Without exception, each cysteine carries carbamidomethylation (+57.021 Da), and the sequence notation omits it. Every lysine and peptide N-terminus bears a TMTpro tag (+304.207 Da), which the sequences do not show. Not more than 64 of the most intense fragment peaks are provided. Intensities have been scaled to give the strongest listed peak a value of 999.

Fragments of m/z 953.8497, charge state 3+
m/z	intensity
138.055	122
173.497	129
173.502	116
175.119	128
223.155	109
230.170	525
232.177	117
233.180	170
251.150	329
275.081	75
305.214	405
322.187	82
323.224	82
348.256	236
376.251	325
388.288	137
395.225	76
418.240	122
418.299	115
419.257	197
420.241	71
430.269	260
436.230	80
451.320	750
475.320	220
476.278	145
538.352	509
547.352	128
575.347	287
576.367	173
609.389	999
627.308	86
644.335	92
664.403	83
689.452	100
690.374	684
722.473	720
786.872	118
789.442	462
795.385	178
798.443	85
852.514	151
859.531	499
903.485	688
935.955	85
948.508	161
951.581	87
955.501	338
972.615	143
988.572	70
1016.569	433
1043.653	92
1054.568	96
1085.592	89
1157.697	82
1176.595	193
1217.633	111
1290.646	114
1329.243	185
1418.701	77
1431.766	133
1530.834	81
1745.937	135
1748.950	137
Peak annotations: {"451.32": "y_1 +K", "538.35": "y_2 +S", "609.39": "y_3 +A", "722.47": "y_4 +L", "859.53": "y_5 +H", "430.27": "y_5++", "972.62": "y_6 +L", "1043.65": "y_7 +A", "1157.70": "y_8 +N", "664.40": "y_10++ +GL", "1085.59": "y_17++", "419.26": "b_1 +N", "476.28": "b_2 +G", "575.35": "b_3 +V", "690.37": "b_4 +D", "789.44": "b_5 +V", "903.49": "b_6 +N", "1016.57": "b_7 +I", "1176.60": "b_8 +C", "1290.65": "b_9 +N", "1418.70": "b_10 +Q", "547.35": "a_3", "988.57": "a_7", "223.16": "internal-LH-CO", "251.15": "internal-LH", "275.08": "internal-CN", "322.19": "internal-ALH", "436.23": "internal-NALH", "305.21": "tag ion"}
Candidate peptides: {"NGVDVNICNQNGLNALHLASK": 0.99}
Modified residues: only the fixed ones | Elemental formula: C109[13C]14H205N33[15N]4O38S | Calculated mass: 2858.5318 Da | Mass error: -1.6 ppm | Share of listed intensity explained: 63% | Backbone bonds with an ion: 19 of 20 | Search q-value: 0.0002 | Order taken from the database: G12-L13

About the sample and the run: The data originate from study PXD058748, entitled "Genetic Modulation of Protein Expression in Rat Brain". The sample originates from Rattus norvegicus. The sample: material: whole brain. Peptides were generated by digestion with trypsin. Instrument and fragmentation method: Orbitrap Fusion, HCD.